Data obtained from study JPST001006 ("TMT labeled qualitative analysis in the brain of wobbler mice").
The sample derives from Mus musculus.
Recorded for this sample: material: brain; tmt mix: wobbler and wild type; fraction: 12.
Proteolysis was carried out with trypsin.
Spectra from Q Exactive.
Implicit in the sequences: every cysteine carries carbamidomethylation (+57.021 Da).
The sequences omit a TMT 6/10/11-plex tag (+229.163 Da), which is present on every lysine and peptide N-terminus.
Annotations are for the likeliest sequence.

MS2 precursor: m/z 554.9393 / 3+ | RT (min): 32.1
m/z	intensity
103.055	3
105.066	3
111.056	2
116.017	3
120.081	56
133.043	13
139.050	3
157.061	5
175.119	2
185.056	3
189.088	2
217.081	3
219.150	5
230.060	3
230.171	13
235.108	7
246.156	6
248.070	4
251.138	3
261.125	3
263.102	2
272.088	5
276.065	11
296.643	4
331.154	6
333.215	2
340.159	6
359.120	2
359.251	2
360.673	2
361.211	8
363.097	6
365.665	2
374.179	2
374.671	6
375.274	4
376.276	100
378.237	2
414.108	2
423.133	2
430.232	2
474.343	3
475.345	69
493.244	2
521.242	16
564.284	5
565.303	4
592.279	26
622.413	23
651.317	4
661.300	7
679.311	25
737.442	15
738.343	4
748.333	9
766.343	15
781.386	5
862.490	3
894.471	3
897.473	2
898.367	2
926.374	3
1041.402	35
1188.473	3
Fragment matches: 120.081 (Imm-F), 133.043 (Imm-C(cam)), 230.060 (int SC-H2O), 230.171 (intact tag), 235.108 (int DF-CO), 248.070 (int SC), 263.102 (int DF), 276.065 (int CD), 333.215 (a1), 359.251 (y1-NH3), 361.211 (b1), 363.097 (int SCD), 376.276 (y1), 423.133 (int CDF), 475.345 (y2), 493.244 (a2), 521.242 (b2), 564.284 (a3), 592.279 (b3), 622.413 (y3), 651.317 (a4), 661.300 (b4-H2O), 679.311 (b4), 737.442 (y4), 738.343 (a5), 748.333 (b5-H2O), 766.343 (b5), 897.473 (y5), 926.374 (b6), 1041.402 (b7), 1188.473 (b8)
Sequence: MCASSCDFVK 0.99
Modifications: only the fixed ones; Formula: C64[13C]8H117N15[15N]2O21S3; Calculated mass: 1661.7981 Da; Error: -1.2 ppm; Backbone bonds with an ion: 9 of 9; Organism: Mus musculus; Observed mass: 1661.796 Da; Order not fixed by the main ion series: none